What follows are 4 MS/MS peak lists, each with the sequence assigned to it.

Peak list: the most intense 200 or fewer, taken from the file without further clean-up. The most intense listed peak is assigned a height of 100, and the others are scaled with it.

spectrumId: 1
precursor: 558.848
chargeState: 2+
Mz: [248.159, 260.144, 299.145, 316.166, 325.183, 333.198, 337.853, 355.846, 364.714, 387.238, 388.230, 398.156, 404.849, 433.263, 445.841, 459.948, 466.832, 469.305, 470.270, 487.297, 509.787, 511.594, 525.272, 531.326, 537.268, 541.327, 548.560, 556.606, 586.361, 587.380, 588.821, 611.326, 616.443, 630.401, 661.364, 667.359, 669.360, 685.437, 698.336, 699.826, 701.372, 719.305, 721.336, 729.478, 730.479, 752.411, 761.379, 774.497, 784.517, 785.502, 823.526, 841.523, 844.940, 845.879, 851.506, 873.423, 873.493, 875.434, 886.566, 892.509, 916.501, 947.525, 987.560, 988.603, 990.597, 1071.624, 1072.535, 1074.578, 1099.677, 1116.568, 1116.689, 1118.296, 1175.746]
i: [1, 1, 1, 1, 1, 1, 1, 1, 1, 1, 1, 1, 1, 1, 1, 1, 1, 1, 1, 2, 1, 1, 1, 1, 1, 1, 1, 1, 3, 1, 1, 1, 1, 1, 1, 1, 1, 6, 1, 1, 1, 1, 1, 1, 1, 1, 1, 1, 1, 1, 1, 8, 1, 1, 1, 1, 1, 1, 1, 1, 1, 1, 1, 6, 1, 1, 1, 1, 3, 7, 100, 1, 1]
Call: KFGVVVVGVGR
Estimated confidence: very high
Calculated monoisotopic mass: 1115.6815 Da | Bond coverage: 6 of 10 | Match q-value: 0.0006 | Protein's organism: Mus musculus
Peak assignments: b3-NH3+ 316.166, y4+ 388.230, y5-NH3+ 470.270, y5+ 487.297, b5+ 531.326, y6+ 586.361, b6+ 630.401, y7+ 685.437, b7+ 729.478, y9+ 841.523, y10+ 988.603, precursor+ 1116.689

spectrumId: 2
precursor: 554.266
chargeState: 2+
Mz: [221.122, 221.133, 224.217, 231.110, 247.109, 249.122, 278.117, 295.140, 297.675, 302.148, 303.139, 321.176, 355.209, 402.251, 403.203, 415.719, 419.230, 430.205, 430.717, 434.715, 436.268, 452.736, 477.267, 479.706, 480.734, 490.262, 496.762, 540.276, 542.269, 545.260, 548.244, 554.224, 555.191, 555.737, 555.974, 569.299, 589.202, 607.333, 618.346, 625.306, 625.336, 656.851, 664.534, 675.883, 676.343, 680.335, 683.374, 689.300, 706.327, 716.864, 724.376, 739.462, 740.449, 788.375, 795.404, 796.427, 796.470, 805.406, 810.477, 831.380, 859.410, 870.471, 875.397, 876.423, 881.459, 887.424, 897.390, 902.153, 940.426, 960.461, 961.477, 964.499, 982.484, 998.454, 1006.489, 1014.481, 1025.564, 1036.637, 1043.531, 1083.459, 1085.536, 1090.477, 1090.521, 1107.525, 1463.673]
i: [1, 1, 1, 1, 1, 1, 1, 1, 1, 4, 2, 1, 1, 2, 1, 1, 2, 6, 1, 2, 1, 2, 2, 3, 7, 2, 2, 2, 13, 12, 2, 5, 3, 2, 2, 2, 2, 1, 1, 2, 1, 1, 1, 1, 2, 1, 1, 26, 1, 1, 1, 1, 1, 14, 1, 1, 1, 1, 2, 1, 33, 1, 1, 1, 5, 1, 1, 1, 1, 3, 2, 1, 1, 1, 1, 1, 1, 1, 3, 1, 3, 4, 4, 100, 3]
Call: FTAVM[Oxidation]FGYR
Estimated confidence: very high
Calculated monoisotopic mass: 1106.5219 Da | Bond coverage: 5 of 8 | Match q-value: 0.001 | Protein's organism: Mus musculus
Peak assignments: b2-H2O+ 231.110, int. VM[Oxidation] 247.109, b2+ 249.122, b3-H2O+ 302.148, b4+ 419.230, y7++ 430.205, y8++ 480.734, y4+ 542.269, precursor-H2O++ 545.260, b5-H2O+ 548.244, y5-CH4SO+ 625.306, y5+ 689.300, y6-CH4SO+ 724.376, y6+ 788.375, y7+ 859.410, y8+ 960.461, precursor+ 1107.525

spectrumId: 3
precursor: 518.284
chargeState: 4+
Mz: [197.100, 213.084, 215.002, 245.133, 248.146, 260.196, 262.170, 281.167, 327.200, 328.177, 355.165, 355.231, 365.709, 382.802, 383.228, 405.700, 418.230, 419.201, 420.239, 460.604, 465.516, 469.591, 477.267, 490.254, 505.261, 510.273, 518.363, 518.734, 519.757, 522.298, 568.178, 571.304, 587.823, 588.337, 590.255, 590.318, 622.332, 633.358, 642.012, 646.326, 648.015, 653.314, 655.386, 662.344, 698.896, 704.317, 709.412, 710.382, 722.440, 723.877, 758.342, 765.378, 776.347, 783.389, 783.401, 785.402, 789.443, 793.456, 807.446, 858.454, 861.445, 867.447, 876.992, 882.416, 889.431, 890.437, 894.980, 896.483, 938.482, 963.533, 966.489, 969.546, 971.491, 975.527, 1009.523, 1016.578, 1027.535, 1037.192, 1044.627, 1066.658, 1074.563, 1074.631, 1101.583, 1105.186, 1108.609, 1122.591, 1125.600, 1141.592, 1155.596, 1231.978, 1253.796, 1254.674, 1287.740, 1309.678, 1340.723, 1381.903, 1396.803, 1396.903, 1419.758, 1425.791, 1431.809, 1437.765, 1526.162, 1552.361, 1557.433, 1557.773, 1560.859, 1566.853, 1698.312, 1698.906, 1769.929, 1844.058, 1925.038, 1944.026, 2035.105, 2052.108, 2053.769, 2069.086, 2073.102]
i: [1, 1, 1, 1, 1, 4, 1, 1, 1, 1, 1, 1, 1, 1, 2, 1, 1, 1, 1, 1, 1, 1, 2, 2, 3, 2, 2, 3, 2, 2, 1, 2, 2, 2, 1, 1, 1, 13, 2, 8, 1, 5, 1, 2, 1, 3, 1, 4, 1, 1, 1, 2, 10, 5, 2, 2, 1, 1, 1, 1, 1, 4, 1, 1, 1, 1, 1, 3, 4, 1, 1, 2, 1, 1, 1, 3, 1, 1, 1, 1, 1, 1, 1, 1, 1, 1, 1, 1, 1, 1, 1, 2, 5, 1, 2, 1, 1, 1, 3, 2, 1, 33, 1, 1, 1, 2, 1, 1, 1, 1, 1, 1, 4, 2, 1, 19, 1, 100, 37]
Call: GRPGHKPSILMLHGFSAHK
Estimated confidence: high
Calculated monoisotopic mass: 2069.1105 Da | Bond coverage: 8 of 18 | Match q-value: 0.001 | Protein's organism: Mus musculus
Peak assignments: b2-NH3+ 197.100, b7++ 365.709, int. PGHK 420.239, a5+ 477.267, b5+ 505.261, y5-H2O+ 571.304, b11++ 587.823, b6+ 633.358, b18+++ 642.012, y6+ 646.326, int. PSILML 655.386, y12-NH3++ 662.344, y13-H2O++ 710.382, y7-H2O+ 765.378, y7+ 783.389, b16++ 858.454, y8+ 896.483, y9-H2O+ 1009.523, y10-H2O+ 1122.591, b12+ 1287.740, y12+ 1340.723, y13-H2O+ 1419.758, y13+ 1437.765, b16-NH3+ 1698.906, b17-NH3+ 1769.929

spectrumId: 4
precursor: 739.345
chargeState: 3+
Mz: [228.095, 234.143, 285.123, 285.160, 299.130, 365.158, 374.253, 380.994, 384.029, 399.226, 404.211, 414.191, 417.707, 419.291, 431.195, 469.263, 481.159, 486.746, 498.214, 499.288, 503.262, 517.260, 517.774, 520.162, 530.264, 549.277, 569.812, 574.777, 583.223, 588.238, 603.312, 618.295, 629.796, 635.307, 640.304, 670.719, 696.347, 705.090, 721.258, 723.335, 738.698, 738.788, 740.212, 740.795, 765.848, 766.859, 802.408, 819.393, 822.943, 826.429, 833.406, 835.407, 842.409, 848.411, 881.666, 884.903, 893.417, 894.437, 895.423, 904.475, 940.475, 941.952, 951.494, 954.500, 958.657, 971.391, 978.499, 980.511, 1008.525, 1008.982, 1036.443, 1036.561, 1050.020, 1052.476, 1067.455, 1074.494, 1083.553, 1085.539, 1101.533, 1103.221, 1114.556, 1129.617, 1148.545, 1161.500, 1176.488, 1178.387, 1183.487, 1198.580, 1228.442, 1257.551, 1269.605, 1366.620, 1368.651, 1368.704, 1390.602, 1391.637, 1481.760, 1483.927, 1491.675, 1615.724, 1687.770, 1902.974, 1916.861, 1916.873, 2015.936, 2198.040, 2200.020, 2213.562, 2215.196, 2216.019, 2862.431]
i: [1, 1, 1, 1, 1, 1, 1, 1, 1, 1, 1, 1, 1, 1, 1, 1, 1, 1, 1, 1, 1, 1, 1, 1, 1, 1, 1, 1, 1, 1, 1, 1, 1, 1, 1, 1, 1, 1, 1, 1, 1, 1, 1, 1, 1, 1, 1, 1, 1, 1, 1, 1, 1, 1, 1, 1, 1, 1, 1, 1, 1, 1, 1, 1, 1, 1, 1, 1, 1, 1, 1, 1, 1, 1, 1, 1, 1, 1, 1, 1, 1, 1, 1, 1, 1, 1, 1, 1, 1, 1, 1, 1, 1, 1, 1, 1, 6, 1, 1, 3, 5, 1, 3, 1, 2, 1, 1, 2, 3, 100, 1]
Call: AEVMVASHNEDTVHFTLC[Carbamidomethyl]R
Estimated confidence: high
Calculated monoisotopic mass: 2215.0150 Da | Bond coverage: 12 of 18 | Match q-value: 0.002 | Protein's organism: Mus musculus
Peak assignments: b4+ 431.195, y8++ 517.260, b5+ 530.264, y4+ 549.277, y9++ 574.777, y5+ 696.347, y6+ 833.406, b16++ 884.903, y15++ 893.417, y9+ 1148.545, y11+ 1391.637, y13+ 1615.724, y16+ 1916.873, y17+ 2015.936, precursor+ 2216.019

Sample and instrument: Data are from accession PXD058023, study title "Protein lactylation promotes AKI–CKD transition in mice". Organism(s): Mus musculus. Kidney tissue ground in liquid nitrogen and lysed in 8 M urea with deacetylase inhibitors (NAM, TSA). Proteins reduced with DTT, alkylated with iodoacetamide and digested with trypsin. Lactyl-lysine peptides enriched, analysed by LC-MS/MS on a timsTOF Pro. Proteins were proteolysed with trypsin. MS used: timsTOF Pro. Fragment m/z values are singly charged equivalents where a charge could be assigned, and as recorded otherwise.